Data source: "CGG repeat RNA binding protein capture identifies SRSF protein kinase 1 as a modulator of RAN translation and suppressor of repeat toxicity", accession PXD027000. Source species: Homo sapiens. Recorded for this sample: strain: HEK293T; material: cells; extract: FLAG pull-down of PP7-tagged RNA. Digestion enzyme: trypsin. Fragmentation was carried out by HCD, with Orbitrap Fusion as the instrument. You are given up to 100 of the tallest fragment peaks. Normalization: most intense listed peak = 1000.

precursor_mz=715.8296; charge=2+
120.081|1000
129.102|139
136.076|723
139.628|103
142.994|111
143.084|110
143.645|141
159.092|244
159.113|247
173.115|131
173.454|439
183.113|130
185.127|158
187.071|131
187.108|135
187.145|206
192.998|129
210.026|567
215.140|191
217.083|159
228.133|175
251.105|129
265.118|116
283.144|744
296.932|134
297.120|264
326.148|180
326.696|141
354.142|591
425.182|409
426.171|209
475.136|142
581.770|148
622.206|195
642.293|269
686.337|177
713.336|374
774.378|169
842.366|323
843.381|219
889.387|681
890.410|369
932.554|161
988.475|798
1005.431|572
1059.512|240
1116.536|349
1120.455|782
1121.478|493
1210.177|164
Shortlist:
1. EGGAGAVDEDDFIK(+8.01) 90%
Modifications: a heavy SILAC label on K14; Formula: C54[13C]6H91N13[15N]2O25; Calculated mass: 1429.6453 Da; Precursor mass error: -0.4 ppm; Bond coverage: 5 of 13; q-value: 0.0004; From protein: CLIP-associating protein 2 (CLASP2, O75122); Location: 59-72; Species: Homo sapiens; Measured neutral mass: 1429.645 Da; Stretches of unproven order: E1-G2, G3-A4, V7-D8, E9-K14
Annotation: Imm-F at 120.081; b2+ at 187.071; int GAV at 228.133; b4-H2O+ at 297.120; b5-H2O+ at 354.142; b6-H2O+ at 425.182; int DEDD at 475.136; y6+ at 774.378; y8+ at 988.475; y9+ at 1059.512; y10+ at 1116.536